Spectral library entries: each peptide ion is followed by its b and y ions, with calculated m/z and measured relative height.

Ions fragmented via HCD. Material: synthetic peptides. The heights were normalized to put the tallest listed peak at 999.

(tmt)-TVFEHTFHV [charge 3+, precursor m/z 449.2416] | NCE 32
118.086 220 y(1)
255.145 529 y(2)
320.664 140 y(5)++
331.218 310 b(1)
402.214 160 y(3)
422.232 420 b(5)++
430.286 999 b(2)
472.756 400 b(6)++
503.261 170 y(4)
546.290 40 b(7)++
577.355 559 b(3)
614.819 40 b(8)++
640.320 140 y(5)
706.397 619 b(4)
944.504 40 b(6)

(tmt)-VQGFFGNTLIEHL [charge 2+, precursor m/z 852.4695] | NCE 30
269.161 999 y(2)
329.239 160 b(1)
398.203 430 y(3)
457.297 110 b(2)
511.287 160 y(4)
514.319 40 b(3)
624.372 40 y(5)
661.387 140 b(4)
725.419 20 y(6)
786.922 420 b(12)++
808.456 130 b(5)
839.462 10 y(7)
865.477 70 b(6)
896.484 30 y(8)
979.520 130 b(7)
1043.552 20 y(9)
1080.568 260 b(8)
1193.652 400 b(9)
1247.642 20 y(11)
1306.736 380 b(10)
1375.700 20 y(12)
1435.778 509 b(11)

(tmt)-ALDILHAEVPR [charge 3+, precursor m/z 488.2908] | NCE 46
175.119 100 y(1)
272.172 110 y(2)
301.207 140 b(1)
354.693 20 y(6)++
371.240 90 y(3)
414.291 100 b(2)
500.283 70 y(4)
529.318 999 b(3)
571.320 200 y(5)
642.402 140 b(4)
708.379 60 y(6)
755.486 50 b(5)
821.463 10 y(7)

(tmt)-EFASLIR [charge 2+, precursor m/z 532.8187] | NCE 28
175.119 999 y(1)
288.203 40 y(2)
359.213 240 b(1)
401.287 20 y(3)
488.319 40 y(4)
506.281 90 b(2)
559.356 80 y(5)
577.318 130 b(3)
664.350 300 b(4)
706.425 180 y(6)
777.434 559 b(5)
890.518 290 b(6)